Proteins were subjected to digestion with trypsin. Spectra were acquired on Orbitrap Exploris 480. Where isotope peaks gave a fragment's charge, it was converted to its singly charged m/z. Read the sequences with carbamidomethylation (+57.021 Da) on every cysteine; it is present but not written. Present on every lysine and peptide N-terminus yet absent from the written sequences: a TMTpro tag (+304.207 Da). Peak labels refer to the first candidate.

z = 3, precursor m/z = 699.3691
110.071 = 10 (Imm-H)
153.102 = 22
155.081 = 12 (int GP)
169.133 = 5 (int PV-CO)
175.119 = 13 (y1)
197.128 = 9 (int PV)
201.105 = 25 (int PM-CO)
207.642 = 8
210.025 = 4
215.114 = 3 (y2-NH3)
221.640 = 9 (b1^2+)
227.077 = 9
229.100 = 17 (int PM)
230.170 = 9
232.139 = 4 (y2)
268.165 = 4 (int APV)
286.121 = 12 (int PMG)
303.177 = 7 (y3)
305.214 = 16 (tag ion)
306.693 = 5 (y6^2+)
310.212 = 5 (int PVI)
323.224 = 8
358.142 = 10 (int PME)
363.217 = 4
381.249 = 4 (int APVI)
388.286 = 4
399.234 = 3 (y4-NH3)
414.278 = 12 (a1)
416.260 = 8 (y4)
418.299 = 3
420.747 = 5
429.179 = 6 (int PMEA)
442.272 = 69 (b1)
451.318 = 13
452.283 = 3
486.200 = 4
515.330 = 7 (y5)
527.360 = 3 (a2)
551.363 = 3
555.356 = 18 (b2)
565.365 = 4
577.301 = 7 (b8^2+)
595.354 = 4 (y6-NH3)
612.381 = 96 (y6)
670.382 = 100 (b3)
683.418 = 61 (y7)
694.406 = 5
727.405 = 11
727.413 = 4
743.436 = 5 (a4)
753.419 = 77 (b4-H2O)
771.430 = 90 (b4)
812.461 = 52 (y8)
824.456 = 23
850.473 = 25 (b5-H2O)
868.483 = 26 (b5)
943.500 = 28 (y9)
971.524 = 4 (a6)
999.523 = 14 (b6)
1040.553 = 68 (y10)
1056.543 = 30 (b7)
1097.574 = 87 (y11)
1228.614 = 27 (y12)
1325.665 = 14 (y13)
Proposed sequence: HIDTPMGPMEAPVIAGR, probability 99%
Calculated mass: 2095.0879 Da; Explained intensity: 88%; Cleavages seen: 16 of 16